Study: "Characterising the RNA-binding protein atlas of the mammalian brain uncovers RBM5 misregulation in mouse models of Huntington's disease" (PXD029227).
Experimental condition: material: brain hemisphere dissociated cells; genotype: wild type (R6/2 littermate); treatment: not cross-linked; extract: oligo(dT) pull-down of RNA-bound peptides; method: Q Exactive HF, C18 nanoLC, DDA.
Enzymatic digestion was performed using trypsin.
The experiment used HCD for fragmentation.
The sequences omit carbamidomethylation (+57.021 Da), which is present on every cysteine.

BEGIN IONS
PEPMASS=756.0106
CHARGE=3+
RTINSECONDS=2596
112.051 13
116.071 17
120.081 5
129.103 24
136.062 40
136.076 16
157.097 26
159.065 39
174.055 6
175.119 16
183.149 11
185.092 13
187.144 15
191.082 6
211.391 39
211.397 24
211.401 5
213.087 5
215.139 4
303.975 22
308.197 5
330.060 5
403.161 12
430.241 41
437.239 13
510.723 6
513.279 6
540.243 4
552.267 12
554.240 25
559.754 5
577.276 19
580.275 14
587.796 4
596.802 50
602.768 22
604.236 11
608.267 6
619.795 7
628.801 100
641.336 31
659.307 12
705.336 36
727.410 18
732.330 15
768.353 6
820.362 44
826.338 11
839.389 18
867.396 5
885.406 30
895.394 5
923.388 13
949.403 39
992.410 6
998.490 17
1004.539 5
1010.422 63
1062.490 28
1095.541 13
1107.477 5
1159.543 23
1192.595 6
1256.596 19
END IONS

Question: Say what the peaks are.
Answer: 175.119 y1 | 430.241 y4 | 577.276 y5 | 705.336 y7 | 820.362 y8 | 949.403 y9 | 1062.490 y10 | 1159.543 y11 | 580.275 y11^2+ | 1256.596 y12 | 628.801 y12^2+ | 185.092 b2 | 403.161 b3 | 604.236 b5 | 732.330 b6 | 895.394 b7 | 1010.422 b8 | 1107.477 b9 | 554.240 b9^2+ | 602.768 b10^2+ | 659.307 b11^2+ | 513.279 y5-CH4SO | 641.336 y7-CH4SO | 885.406 y9-CH4SO | 998.490 y10-CH4SO | 1095.541 y11-CH4SO | 1192.595 y12-CH4SO | 596.802 y12-CH4SO^2+ | 619.795 y12-H2O^2+ | 992.410 b8-H2O | 157.097 a2 | 867.396 a7 | 213.087 int. DP | 308.197 int. PPL | 437.239 int. PPLE | 552.267 int. PPLED | 136.076 imm(Y)

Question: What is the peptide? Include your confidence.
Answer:
#1 SPW(diox)SNKYDPPLEDGAM(ox)PSAR 90%

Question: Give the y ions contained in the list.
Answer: y1, y4, y5, y7, y8, y9, y10, y11 and y12.

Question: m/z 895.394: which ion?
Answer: The peak at m/z 895.394 is the ion b7, which here means the first 7 residues (SPWSNKY), charge 1+.

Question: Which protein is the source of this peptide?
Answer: F-actin-capping protein subunit beta (Capzb, P47757), residues 73 to 92.

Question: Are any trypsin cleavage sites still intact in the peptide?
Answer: 1, after K6.